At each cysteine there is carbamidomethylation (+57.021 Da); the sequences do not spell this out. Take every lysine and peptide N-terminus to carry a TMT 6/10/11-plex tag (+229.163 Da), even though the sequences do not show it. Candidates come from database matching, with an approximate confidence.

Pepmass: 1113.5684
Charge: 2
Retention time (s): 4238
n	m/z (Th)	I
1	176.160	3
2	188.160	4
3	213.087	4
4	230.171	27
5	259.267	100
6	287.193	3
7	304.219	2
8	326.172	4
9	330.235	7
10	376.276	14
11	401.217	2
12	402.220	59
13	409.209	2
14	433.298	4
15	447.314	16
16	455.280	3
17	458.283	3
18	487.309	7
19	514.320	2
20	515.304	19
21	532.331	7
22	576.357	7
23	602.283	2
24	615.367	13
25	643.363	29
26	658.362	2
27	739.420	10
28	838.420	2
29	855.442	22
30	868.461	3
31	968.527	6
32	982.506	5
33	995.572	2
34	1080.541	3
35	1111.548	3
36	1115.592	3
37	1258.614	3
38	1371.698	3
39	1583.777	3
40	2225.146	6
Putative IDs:
  GDIQPDLFENEYEAK 99%
Mods: only the fixed ones; Elemental formula: C94[13C]8H154N20[15N]2O33; Error: -1.6 ppm; Share of listed intensity explained: 64%; Bond coverage: 13 of 14; Source protein: Glycine--tRNA ligase beta subunit (glyS, P54381); Taxon: Bacillus subtilis
Fragment ions: y1 (376.276) | y2 (447.314) | y3 (576.357) | y4 (739.420) | y5 (868.461) | y6 (982.506) | y7 (1111.548) | y8 (1258.614) | y9 (1371.698) | y11 (1583.777) | b1 (287.193) | b2 (402.220) | b3 (515.304) | b4 (643.363) | b6 (855.442) | b7 (968.527) | b8 (1115.592) | b6-NH3 (838.420) | a3 (487.309) | a4 (615.367) | internal PD (213.087) | internal PDL (326.172) | internal PDLFE (602.283) | whole tag (230.171)

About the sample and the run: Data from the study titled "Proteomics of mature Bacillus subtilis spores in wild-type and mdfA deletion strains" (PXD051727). The sample was taken from Bacillus subtilis PY79. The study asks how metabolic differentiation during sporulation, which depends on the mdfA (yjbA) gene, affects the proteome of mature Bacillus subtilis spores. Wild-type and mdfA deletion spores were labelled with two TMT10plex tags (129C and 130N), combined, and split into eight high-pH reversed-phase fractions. Recorded for this sample: strain: PY79; material: mature spores; extract: high pH reversed-phase peptide fraction; fraction: 1. Digested with trypsin. Recorded on Orbitrap Fusion.